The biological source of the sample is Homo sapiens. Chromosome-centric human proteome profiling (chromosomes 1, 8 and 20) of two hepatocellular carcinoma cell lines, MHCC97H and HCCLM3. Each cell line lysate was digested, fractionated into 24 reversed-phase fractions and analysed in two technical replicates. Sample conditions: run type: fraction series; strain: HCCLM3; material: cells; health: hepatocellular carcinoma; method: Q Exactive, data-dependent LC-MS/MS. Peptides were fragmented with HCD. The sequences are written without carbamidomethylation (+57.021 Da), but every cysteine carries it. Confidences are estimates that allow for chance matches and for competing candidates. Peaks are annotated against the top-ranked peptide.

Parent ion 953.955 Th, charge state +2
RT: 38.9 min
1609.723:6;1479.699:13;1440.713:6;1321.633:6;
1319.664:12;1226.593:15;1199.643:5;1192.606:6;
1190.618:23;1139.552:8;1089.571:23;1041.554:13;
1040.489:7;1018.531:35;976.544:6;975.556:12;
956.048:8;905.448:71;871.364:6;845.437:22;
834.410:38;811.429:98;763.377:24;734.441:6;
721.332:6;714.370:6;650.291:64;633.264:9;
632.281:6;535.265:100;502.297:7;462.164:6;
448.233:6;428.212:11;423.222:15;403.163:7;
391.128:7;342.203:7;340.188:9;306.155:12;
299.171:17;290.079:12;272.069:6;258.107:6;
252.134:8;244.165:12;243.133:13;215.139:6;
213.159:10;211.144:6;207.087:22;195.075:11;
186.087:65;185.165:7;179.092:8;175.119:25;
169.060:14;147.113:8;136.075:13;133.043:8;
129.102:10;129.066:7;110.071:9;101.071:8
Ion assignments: 535.27 -> y4, 905.45 -> y8, 186.09 -> b2, 650.29 -> y5, 834.41 -> y7, 1018.53 -> y9, 175.12 -> y1, 763.38 -> y6, 1190.62 -> y11, 1089.57 -> y10, 299.17 -> b3, 169.06 -> b2-NH3, 1479.70 -> y13, 243.13 -> internal LE, 290.08 -> internal EC, 1319.66 -> y12, 428.21 -> b4, 633.26 -> y5-NH3, 101.07 -> imm Q, 133.04 -> imm C(cam), 391.13 -> internal CET, 403.16 -> internal LEC, 448.23 -> y3, 272.07 -> internal EC-H2O, 462.16 -> internal CETA, 632.28 -> y5-H2O, 215.14 -> internal LE-CO, 871.36 -> b8-H2O
Best match: GQLECETAIAALN[Deamidated]SCLR, 0.99
Chemical formula: C77H131N23O29S2 | Calculated monoisotopic mass: 1905.8924 Da | Intensity explained: 60% | Cleavages seen: 14 of 16 | From protein: Talin-1 (TLN1, Q9Y490) | Position in protein: 1657-1673 | Measured neutral mass: 1905.895 Da | Residues whose order the peaks leave open: G1-Q2, C15-L16